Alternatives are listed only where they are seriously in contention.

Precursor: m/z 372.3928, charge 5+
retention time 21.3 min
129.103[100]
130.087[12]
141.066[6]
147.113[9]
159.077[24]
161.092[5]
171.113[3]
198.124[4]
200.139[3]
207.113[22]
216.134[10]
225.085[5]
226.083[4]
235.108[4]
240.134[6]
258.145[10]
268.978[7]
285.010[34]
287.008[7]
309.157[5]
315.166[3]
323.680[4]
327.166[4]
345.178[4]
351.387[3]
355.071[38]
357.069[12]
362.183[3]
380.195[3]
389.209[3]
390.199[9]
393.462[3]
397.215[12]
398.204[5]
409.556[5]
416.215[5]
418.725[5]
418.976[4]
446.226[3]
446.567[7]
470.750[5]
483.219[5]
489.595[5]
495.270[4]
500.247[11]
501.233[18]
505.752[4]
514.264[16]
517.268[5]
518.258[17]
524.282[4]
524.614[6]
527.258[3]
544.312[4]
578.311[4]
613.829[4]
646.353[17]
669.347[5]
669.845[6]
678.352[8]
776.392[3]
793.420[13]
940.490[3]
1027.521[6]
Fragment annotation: 147.11 y1, 390.20 y3, 518.26 y4, 646.35 y5, 323.68 y5 2+, 793.42 y6, 397.22 y6 2+, 940.49 y7, 470.75 y7 2+, 1027.52 y8, 514.26 y8 2+, 578.31 y9 2+, 613.83 y10 2+, 409.56 y10 3+, 678.35 y11 2+, 495.27 y12 3+, 524.28 y13 3+, 416.22 b8 2+, 129.10 y1-H2O, 130.09 y1-NH3, 258.15 y2-H2O, 500.25 y4-H2O, 501.23 y4-NH3, 315.17 y5-NH3 2+, 776.39 y6-NH3, 505.75 y8-NH3 2+, 669.35 y11-H2O 2+, 669.85 y11-NH3 2+, 159.08 a2, 198.12 internal SK-H2O, 200.14 internal AK, 207.11 internal SF-CO, 216.13 internal SK, 235.11 internal SF, 327.17 internal SKE-H2O, 345.18 internal SKE, 446.23 internal TSKE, 524.61 y13 3+ iso1
Best match: DATSKEAKSFFKQNEK
ID confidence: 99%
Elemental formula: C81H128N22O28
Theoretical neutral mass: 1856.9268 Da
Precursor error: +0.4 ppm
Cleavages seen: 12 of 15
Protein match: Craniofacial development protein 1 (CFDP1, Q9UEE9)
Observed mass: 1856.928 Da

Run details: Taxon: Homo sapiens. Sample details: method: Asp-N digestion; ptm analysed: phosphorylation. Ion dissociation was performed by HCD.